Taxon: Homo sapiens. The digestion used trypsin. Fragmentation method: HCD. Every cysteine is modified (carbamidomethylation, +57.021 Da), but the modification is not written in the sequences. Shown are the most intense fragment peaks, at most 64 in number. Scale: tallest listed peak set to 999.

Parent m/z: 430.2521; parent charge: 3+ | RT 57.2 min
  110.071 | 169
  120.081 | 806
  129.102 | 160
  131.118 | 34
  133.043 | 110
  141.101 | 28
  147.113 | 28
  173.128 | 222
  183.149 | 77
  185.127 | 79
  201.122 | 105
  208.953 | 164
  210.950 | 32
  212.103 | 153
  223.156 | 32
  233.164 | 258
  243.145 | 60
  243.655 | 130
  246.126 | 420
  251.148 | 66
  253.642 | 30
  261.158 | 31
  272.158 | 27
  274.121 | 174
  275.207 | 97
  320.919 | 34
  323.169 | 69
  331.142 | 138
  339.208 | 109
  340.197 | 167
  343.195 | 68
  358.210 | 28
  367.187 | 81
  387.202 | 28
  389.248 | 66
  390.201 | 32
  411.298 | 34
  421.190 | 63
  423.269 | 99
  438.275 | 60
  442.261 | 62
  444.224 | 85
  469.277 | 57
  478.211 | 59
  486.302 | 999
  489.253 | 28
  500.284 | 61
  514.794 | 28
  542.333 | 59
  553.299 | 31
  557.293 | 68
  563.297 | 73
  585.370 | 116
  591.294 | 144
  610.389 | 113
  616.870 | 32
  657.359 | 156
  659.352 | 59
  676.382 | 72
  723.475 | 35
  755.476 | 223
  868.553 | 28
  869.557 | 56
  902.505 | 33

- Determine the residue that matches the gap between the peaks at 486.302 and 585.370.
  A residue mass of 99.068, that of valine (V), matches the observed gap of 99.068.

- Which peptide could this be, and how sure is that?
  FLCIGLVPNKK
Match probability: 0.99

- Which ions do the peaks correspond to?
  Imm-F 120.081, y1-H2O 129.102, Imm-C(cam) 133.043, y1 147.113, internal-PN 212.103, a2 233.164, b2-H2O 243.145, y4(2+) 243.655, internal-LC-CO 246.126, b2 261.158, internal-LC 274.121, y2 275.207, internal-CIG 331.142, internal-PNK 340.197, internal-LCI 387.202, y3 389.248, b3 421.190, internal-LCIG 444.224, y4-NH3 469.277, y4 486.302, y9(2+) 514.794, a5 563.297, y5 585.370, b5 591.294, y7 755.476, y8 868.553

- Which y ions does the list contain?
  y1, y2, y3, y4, y5, y7, y8 and y9.